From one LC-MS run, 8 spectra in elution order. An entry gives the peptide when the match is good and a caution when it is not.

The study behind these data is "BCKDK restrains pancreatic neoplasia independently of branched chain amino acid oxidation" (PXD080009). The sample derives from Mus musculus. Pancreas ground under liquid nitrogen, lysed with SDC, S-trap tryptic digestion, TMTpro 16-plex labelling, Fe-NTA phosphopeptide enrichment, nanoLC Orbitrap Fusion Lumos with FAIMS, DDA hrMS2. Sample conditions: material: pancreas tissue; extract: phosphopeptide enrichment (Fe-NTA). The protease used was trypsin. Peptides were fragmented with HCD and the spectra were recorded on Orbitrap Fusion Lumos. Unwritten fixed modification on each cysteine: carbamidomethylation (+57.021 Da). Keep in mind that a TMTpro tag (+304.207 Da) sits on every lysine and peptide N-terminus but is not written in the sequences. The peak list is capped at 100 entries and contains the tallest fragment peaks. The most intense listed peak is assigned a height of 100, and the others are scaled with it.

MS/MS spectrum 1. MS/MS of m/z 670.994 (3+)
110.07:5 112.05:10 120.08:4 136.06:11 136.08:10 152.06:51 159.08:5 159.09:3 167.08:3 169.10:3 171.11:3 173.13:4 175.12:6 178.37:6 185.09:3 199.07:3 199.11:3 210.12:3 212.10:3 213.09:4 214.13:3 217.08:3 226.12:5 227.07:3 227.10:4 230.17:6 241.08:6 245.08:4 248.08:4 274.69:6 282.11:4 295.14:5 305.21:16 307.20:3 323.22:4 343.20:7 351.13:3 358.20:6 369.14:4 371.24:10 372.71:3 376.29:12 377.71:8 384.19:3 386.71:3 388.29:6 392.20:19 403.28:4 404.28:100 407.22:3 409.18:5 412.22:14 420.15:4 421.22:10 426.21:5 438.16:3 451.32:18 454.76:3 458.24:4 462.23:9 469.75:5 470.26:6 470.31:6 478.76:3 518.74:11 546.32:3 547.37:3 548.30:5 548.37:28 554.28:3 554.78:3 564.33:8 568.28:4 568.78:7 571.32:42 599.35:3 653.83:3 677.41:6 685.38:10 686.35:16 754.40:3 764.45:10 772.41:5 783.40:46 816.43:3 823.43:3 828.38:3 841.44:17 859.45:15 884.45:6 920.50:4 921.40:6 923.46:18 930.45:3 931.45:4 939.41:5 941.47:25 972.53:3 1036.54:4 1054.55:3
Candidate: VPS[Phospho]DSSLGTPDGRPEL (0.95) / VPSDS[Phospho]SLGTPDGRPEL (0.05)
Positional isomers that this scan does not fully resolve.
Chemical formula: C76[13C]7H137N20[15N]2O33P
Bond coverage: 8 of 15
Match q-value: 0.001
Organism: Mus musculus
Annotation for the leading candidate:
- 358.20: y3
- 571.32: y5
- 686.35: y6
- 783.40: y7
- 392.20: y7 2+
- 884.45: y8
- 941.47: y9
- 1054.55: y10
- 404.28: b1
- 923.46: y9-H2O
- 462.23: y9-H2O 2+
- 1036.54: y10-H2O
- 685.38: b4-H3PO4
- 772.41: b5-H3PO4
- 859.45: b6-H3PO4
- 939.41: b6-H2O
- 972.53: b7-H3PO4
- 376.29: a1
- 159.08: int. GT
- 171.11: int. LG
- 185.09: int. PD-CO
- 199.11: int. TP
- 213.09: int. PD
- 214.13: int. GR
- 227.10: int. PE
- 426.21: int. PDGR
- 305.21: whole tag

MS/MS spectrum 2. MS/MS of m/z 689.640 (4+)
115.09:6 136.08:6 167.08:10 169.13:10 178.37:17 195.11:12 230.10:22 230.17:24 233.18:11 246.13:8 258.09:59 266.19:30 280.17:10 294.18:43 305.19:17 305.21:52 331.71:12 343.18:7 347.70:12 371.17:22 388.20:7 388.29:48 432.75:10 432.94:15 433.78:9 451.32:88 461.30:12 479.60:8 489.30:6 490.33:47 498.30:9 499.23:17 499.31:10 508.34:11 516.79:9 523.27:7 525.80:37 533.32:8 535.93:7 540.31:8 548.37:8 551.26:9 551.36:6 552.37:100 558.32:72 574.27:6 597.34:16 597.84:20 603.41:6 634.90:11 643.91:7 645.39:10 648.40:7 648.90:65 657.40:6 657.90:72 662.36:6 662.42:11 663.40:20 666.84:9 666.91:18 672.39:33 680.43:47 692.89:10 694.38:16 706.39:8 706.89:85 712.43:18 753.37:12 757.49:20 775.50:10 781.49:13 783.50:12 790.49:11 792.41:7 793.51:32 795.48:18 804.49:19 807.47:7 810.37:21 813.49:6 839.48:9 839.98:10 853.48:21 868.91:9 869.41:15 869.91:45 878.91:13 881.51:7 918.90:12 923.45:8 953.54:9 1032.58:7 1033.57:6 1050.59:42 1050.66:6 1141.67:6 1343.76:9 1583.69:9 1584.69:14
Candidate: PSS[Phospho]PGLGKPPVPCLQTK (0.98)
Chemical formula: C102[13C]21H207N24[15N]6O35PS
Bond coverage: 10 of 16
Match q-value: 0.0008
Organism: Mus musculus
Annotation:
- 451.32: y1
- 552.37: y2
- 680.43: y3
- 793.51: y4
- 953.54: y5
- 1050.59: y6
- 525.80: y6 2+
- 1343.76: y9
- 672.39: y9 2+
- 489.30: b2
- 810.37: b5
- 923.45: b6
- 706.89: b8 2+
- 853.48: b11 2+
- 662.42: y3-H2O
- 663.40: y3-NH3
- 331.71: y3-H2O 2+
- 775.50: y4-H2O
- 1032.58: y6-H2O
- 1033.57: y6-NH3
- 516.79: y6-H2O 2+
- 558.32: b3-H3PO4
- 657.90: b8-H3PO4 2+
- 804.49: b11-H3PO4 2+
- 461.30: a2
- 195.11: int. PP
- 230.10: int. PC-CO
- 258.09: int. PC
- 294.18: int. PPV
- 371.17: int. PCL
- 490.33: int. GK
- 499.23: int. PCLQ
- 551.26: int. PPVPC
- 603.41: int. LGK
- 757.49: int. PGLGK
- 305.21: whole tag

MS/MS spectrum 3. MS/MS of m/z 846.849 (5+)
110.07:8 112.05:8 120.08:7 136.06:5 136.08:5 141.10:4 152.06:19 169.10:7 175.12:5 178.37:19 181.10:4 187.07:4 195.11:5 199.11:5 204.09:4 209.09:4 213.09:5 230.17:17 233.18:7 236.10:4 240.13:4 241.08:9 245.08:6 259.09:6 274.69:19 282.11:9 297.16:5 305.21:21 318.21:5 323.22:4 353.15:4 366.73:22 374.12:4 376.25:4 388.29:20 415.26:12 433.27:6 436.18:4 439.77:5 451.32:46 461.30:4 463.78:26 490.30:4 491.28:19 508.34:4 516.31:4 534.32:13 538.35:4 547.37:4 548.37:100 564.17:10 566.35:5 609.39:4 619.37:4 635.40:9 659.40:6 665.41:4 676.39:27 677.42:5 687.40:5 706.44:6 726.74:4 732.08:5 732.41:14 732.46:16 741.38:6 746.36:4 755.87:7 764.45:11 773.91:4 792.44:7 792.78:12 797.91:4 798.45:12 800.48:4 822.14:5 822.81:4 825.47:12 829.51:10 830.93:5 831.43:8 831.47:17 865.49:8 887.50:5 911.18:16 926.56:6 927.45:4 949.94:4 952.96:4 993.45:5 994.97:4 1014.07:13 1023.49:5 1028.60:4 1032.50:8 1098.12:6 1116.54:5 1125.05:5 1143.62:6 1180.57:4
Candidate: ADPVLLN[Deamidated]NHS[Phospho]NLKPAPTVPAAPSSPDATSEPK via the M+1 peak (0.60) / ADPVLLNN[Deamidated]HS[Phospho]NLKPAPTVPAAPSSPDATSEPK via the M+1 peak (0.15) / ADPVLLNNHS[Phospho]N[Deamidated]LKPAPTVPAAPSSPDATSEPK via the M+1 peak (0.10)
Organism: Mus musculus
Annotation for the leading candidate:
- 451.32: y1
- 548.37: y2
- 274.69: y2 2+
- 677.42: y3
- 764.45: y4
- 865.49: y5
- 376.25: b1
- 491.28: b2
- 687.40: b4
- 800.48: b5
- 1028.60: b7
- 659.40: y3-H2O
- 240.13: int. PAA
- 110.07: H immonium
- 305.21: whole tag

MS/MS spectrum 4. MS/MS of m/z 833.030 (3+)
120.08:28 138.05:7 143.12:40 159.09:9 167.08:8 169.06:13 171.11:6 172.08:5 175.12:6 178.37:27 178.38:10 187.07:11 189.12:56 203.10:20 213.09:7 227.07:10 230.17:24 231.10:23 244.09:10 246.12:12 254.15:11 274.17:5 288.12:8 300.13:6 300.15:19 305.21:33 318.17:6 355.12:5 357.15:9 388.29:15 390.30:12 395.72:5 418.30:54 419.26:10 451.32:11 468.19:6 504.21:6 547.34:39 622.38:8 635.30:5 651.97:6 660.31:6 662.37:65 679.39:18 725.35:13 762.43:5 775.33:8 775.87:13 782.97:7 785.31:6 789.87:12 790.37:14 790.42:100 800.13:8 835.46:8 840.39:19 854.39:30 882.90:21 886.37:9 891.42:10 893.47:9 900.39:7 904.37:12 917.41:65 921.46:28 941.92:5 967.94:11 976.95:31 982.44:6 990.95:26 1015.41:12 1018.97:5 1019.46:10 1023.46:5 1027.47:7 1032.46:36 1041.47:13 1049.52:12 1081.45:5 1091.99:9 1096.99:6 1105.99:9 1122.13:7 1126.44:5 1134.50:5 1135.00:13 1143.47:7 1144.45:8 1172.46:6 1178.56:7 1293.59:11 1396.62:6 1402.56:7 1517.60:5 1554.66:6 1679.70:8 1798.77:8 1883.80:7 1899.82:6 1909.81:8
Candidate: LEDQMQEDREEGS[Phospho]FTEGL (0.99)
Chemical formula: C94[13C]7H159N24[15N]2O43PS
Bond coverage: 14 of 17
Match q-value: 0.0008
Organism: Mus musculus
Annotation:
- 189.12: y2
- 318.17: y3
- 418.30: b1
- 547.34: b2
- 662.37: b3
- 790.42: b4
- 921.46: b5
- 1049.52: b6
- 1178.56: b7
- 1293.59: b8
- 725.35: b9 2+
- 789.87: b10 2+
- 854.39: b11 2+
- 882.90: b12 2+
- 171.11: y2-H2O
- 300.15: y3-H2O
- 635.30: y6-H3PO4
- 917.41: b13-H3PO4 2+
- 990.95: b14-H3PO4 2+
- 1041.47: b15-H3PO4 2+
- 1081.45: b15-H2O 2+
- 1105.99: b16-H3PO4 2+
- 1134.50: b17-H3PO4 2+
- 390.30: a1
- 762.43: a4
- 893.47: a5
- 169.06: int. EG-H2O
- 187.07: int. EG
- 203.10: int. TE-CO
- 213.09: int. TE-H2O
- 231.10: int. TE
- 244.09: int. DQ
- 288.12: int. TEG
- 120.08: F immonium
- 305.21: whole tag
- 790.37: b10 2+ 13C
- 1135.00: b17-H3PO4 2+ 13C

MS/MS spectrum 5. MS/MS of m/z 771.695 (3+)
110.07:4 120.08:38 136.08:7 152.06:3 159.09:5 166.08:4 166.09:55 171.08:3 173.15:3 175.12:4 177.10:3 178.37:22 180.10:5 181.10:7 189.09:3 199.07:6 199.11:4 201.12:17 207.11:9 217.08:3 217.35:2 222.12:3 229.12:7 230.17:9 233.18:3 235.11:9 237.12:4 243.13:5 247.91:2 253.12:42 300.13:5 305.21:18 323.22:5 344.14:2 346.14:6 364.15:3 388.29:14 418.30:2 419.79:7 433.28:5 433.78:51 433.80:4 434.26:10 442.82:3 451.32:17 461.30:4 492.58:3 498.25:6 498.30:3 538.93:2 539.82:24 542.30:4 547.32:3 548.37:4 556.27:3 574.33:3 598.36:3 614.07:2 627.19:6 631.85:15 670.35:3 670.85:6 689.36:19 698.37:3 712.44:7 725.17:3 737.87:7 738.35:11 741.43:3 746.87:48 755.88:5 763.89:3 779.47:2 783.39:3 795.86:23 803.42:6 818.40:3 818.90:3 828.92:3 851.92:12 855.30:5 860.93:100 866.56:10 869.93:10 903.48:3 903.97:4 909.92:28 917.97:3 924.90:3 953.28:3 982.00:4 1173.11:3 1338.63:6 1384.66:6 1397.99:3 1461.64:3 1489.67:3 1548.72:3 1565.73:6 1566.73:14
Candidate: EKPDS[Phospho]DDDLDIESF (0.99)
Chemical formula: C84[13C]14H152N17[15N]4O40P
Bond coverage: 8 of 13
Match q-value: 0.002
Annotation:
- 166.09: y1
- 253.12: y2
- 434.26: b1
- 866.56: b2
- 433.78: b2 2+
- 539.82: b4 2+
- 738.35: b7 2+
- 795.86: b8 2+
- 909.92: b10 2+
- 235.11: y2-H2O
- 364.15: y3-H2O
- 574.33: b5-H3PO4 2+
- 631.85: b6-H3PO4 2+
- 689.36: b7-H3PO4 2+
- 746.87: b8-H3PO4 2+
- 803.42: b9-H3PO4 2+
- 860.93: b10-H3PO4 2+
- 982.00: b12-H3PO4 2+
- 189.09: int. ES-CO
- 199.07: int. ES-H2O
- 201.12: int. DL-CO
- 217.08: int. ES
- 229.12: int. DL
- 243.13: int. IE
- 344.14: int. DDL
- 725.17: int. PDS[Phospho]DDD
- 120.08: F immonium
- 305.21: whole tag

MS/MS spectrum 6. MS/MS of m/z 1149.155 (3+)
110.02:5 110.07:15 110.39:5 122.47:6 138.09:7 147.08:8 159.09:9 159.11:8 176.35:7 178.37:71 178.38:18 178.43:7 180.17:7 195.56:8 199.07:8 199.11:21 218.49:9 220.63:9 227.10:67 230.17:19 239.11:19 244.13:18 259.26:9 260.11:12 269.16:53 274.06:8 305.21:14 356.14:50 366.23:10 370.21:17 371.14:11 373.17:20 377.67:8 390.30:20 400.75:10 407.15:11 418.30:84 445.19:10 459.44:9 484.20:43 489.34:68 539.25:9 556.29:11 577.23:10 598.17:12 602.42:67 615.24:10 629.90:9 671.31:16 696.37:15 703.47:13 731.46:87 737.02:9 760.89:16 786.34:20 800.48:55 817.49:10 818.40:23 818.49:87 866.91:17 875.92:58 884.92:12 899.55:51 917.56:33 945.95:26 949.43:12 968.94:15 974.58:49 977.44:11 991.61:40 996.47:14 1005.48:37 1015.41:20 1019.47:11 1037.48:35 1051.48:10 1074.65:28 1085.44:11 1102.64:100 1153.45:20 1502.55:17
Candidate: IALESVGQPEEQMESGNCS[Phospho]GGDDDWTHL (0.65) / IALESVGQPEEQMES[Phospho]GNCSGGDDDWTHL (0.35)
Positional isomers that this scan does not fully resolve.
Organism: Mus musculus
Annotation for the leading candidate:
- 269.16: y2
- 370.21: y3
- 556.29: y4
- 671.31: y5
- 786.34: y6
- 1015.41: y9
- 418.30: b1
- 489.34: b2
- 602.42: b3
- 731.46: b4
- 818.49: b5
- 917.56: b6
- 974.58: b7
- 1102.64: b8
- 1502.55: y14-H3PO4
- 800.48: b5-H2O
- 899.55: b6-H2O
- 390.30: a1
- 703.47: a4
- 1074.65: a8
- 199.11: int. PE-CO
- 227.10: int. PE
- 239.11: int. TH
- 244.13: int. SVG
- 260.11: int. QM
- 356.14: int. PEE
- 373.17: int. ESVG
- 484.20: int. QPEE
- 615.24: int. PEEQM
- 110.07: H immonium
- 159.09: W immonium
- 305.21: whole tag

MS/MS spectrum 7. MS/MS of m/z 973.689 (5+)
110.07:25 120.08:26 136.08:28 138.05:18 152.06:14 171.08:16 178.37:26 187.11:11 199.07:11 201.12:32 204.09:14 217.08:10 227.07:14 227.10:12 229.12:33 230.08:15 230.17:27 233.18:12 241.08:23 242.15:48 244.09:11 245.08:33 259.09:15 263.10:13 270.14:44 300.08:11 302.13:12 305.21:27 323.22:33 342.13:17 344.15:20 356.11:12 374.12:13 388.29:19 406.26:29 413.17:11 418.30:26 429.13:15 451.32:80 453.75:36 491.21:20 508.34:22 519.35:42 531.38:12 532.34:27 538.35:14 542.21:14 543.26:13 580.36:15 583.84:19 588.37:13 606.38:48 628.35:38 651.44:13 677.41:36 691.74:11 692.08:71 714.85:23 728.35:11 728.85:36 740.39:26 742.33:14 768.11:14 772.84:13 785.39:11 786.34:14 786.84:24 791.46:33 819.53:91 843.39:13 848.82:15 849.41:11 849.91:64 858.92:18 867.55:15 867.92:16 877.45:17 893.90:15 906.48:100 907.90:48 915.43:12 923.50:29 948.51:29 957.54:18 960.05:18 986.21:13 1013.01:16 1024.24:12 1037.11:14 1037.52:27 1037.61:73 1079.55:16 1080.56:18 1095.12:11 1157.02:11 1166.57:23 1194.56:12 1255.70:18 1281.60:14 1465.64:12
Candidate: TLSANDMEDDSVDLIDS[Phospho]DELLDPEDLKRPDPASLK (0.50) / TLSANDMEDDS[Phospho]VDLIDSDELLDPEDLKRPDPASLK (0.40)
Positional isomers that this scan does not fully resolve.
Organism: Mus musculus
Annotation for the leading candidate:
- 451.32: y1
- 651.44: y3
- 819.53: y5
- 1037.61: y13 2+
- 692.08: y13 3+
- 1095.12: y14 2+
- 768.11: y15 3+
- 848.82: y17 3+
- 406.26: b1
- 519.35: b2
- 606.38: b3
- 677.41: b4
- 791.46: b5
- 906.48: b6
- 1037.52: b7
- 1166.57: b8
- 1281.60: b9
- 588.37: b3-H2O
- 1465.64: b11-H2O
- 302.13: int. DSV
- 342.13: int. DPE
- 305.21: whole tag

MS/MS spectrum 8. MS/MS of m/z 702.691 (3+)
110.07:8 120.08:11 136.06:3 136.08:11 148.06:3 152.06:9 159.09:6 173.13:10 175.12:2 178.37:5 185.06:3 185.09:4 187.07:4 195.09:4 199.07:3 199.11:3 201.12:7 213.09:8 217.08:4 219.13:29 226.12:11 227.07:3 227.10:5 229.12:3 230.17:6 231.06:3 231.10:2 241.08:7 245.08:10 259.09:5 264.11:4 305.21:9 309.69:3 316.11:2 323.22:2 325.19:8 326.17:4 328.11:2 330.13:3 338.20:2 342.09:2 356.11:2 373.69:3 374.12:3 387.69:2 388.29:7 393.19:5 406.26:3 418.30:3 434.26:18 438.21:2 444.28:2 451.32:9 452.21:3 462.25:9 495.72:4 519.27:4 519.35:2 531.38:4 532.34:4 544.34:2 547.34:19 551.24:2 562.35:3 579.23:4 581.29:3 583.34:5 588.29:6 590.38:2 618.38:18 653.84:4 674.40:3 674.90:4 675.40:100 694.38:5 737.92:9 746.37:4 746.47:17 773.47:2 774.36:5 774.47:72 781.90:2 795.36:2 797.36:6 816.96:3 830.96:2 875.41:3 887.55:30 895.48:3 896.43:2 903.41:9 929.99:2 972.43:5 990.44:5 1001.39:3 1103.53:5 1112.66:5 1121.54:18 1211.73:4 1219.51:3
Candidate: ELAGVLPQVHGS[Phospho]WESL (0.99)
Chemical formula: C86[13C]7H146N21[15N]2O30P
Bond coverage: 10 of 15
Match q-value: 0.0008
Organism: Mus musculus
Annotation:
- 219.13: y2
- 1219.51: y10
- 434.26: b1
- 547.34: b2
- 618.38: b3
- 675.40: b4
- 774.47: b5
- 887.55: b6
- 1112.66: b8
- 1211.73: b9
- 674.90: b10 2+
- 201.12: y2-H2O
- 797.36: y7-H3PO4
- 896.43: y8-H3PO4
- 1121.54: y10-H3PO4
- 737.92: b12-H3PO4 2+
- 830.96: b13-H3PO4 2+
- 895.48: b14-H3PO4 2+
- 406.26: a1
- 519.35: a2
- 590.38: a3
- 746.47: a5
- 195.09: int. HG
- 199.07: int. ES-H2O
- 217.08: int. ES
- 226.12: int. PQ
- 325.19: int. PQV
- 462.25: int. PQVH
- 519.27: int. PQVHG
- 110.07: H immonium
- 159.09: W immonium
- 305.21: whole tag